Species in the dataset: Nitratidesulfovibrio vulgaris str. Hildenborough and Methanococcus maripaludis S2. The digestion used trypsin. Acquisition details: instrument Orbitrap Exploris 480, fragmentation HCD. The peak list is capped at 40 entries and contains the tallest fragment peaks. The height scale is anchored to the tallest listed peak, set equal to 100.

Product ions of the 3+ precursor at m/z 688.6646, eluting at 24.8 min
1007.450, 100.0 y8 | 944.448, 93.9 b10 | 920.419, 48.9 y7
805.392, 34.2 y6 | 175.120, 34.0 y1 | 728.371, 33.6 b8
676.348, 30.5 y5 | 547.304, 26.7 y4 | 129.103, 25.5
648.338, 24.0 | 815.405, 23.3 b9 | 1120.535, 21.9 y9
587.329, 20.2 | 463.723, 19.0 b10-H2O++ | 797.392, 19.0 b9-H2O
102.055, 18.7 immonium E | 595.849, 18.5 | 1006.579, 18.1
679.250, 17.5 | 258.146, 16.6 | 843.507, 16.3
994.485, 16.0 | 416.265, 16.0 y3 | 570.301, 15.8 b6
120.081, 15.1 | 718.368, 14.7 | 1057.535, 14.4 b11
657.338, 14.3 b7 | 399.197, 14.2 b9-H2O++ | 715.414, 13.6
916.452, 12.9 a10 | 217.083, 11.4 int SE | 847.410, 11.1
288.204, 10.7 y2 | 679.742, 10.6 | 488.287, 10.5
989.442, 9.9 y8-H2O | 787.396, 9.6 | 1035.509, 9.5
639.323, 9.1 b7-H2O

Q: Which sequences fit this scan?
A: AGRGDISASELSDEEMQIR
P(correct): 99%